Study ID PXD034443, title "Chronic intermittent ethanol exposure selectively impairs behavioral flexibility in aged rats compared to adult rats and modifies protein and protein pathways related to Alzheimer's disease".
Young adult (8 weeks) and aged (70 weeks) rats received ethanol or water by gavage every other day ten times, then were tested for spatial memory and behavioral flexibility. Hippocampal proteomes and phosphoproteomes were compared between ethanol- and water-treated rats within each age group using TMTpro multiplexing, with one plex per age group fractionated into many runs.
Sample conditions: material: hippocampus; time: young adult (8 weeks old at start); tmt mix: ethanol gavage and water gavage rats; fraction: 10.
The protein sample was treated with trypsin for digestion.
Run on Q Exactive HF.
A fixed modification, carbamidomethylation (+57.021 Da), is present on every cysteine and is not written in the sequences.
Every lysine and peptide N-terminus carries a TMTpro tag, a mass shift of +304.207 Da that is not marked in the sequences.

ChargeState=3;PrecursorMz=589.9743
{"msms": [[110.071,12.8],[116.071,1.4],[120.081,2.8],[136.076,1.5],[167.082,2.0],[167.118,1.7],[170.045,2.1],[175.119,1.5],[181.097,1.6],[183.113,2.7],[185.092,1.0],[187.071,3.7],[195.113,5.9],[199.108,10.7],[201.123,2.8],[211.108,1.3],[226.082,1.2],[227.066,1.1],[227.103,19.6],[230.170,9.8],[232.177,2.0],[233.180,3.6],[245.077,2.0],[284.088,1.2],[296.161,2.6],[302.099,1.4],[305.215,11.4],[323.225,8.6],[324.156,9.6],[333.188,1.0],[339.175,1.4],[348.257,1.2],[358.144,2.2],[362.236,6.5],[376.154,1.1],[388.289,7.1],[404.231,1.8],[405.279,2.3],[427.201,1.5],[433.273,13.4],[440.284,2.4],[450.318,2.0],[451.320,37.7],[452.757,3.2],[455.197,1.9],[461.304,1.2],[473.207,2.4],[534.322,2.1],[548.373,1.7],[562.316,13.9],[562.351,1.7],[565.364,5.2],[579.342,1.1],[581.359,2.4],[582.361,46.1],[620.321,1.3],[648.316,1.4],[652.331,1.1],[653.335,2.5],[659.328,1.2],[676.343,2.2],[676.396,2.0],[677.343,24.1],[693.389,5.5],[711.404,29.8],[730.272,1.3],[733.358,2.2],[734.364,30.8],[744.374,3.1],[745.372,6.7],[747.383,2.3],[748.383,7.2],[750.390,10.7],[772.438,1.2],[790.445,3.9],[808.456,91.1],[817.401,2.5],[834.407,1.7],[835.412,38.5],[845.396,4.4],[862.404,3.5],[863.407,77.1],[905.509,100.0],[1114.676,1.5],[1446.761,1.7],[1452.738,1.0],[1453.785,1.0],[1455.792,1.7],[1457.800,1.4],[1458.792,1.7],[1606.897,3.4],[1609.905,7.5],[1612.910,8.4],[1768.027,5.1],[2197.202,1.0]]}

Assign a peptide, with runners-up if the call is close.
GAEN(deam)GEPPEMK (99%)

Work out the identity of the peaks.
167.118 (internal PP-CO), 187.071 (internal GE), 195.113 (internal PP), 199.108 (internal EP-CO), 227.066 (internal EN(deam)-H2O), 227.103 (internal EP), 245.077 (internal EN(deam)), 284.088 (internal EN(deam)G-H2O), 302.099 (internal EN(deam)G), 305.215 (tag ion), 324.156 (internal EPP), 358.144 (internal PEM), 362.236 (b1), 405.279 (a2), 433.273 (b2), 451.320 (y1), 455.197 (internal PPEM), 534.322 (a3), 562.316 (b3), 582.361 (y2), 659.328 (b4-H2O), 677.343 (b4), 693.389 (y3-H2O), 711.404 (y3), 734.364 (b5), 790.445 (y4-H2O), 808.456 (y4), 835.412 (a6), 845.396 (b6-H2O), 863.407 (b6), 905.509 (y5)

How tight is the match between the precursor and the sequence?
The m/z should be 589.9741 in theory, so the error is +0.3 ppm.

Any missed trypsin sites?
No site was missed.

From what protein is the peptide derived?
Spartin (Spart, E9PT90), residues 12 to 22; number of other genes with the same peptide: 1.

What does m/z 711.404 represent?
That peak, m/z 711.404, is y3: the last 3 residues (EMK), charge 1+.